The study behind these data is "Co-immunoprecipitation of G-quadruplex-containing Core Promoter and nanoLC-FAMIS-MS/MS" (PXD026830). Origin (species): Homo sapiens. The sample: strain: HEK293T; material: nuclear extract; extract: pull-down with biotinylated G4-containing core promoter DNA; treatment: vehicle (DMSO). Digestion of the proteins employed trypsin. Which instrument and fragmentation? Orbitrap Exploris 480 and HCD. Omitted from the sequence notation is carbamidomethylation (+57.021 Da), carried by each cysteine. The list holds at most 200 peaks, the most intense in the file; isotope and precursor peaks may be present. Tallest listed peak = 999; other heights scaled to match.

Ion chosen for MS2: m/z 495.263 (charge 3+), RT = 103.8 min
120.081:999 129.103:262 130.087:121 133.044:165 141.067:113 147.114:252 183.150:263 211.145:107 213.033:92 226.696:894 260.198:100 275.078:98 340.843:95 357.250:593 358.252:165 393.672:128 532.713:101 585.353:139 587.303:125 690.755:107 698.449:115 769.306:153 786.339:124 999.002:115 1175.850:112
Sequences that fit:
* CNIHFNLLDPLK, 99%
Modifications: only the fixed ones | Molecular formula: C67H106N18O18S | Calculated mass: 1482.7653 Da | Explained intensity: 68% | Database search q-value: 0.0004 | Taxon: Homo sapiens
Identified fragments:
m/z 147.114: y1
m/z 260.198: y2
m/z 357.250: y3
m/z 585.353: y5
m/z 698.449: y6
m/z 275.078: b2
m/z 786.339: b6
m/z 393.672: b6 2+
m/z 129.103: y1-H2O
m/z 130.087: y1-NH3
m/z 769.306: b6-NH3
m/z 133.044: a1
m/z 183.150: internal PL-CO
m/z 211.145: internal PL
m/z 120.081: immonium F
m/z 358.252: y3 isotope